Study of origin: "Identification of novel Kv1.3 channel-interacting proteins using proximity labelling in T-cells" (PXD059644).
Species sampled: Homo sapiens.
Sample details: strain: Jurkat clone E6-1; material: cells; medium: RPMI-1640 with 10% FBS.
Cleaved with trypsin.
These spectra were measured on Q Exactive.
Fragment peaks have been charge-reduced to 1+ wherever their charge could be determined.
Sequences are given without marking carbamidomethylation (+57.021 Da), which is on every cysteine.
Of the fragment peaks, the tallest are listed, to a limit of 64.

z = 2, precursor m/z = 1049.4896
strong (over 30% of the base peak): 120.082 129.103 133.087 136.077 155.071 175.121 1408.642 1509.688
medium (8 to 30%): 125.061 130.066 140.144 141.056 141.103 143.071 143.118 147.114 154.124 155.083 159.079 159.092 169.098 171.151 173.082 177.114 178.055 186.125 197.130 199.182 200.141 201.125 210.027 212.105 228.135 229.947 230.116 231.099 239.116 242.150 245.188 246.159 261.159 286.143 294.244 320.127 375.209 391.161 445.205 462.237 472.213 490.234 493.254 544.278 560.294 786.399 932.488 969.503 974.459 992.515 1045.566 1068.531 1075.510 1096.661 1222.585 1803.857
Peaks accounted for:
y(1): 175.121
y(2): 246.159
y(4): 560.294
y(6): 786.399
y(8): 974.459
y(9): 1075.510
y(10): 1222.585
y(12): 1408.642
y(13): 1509.688
b(5): 490.234
a(2): 129.103
a(5): 462.237
int DAV: 286.143
int GFD: 320.127
imm F: 120.082
imm W: 159.092
Potential peptides:
  VGFDAVTGEFTGMPEQWAR (secure)
Mods: none
Elemental formula: C94H136N24O29S
Calculated mass: 2096.9626 Da
Precursor mass error: +1.0 ppm
Explained intensity: 38%
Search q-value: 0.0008
Neutral mass: 2096.965 Da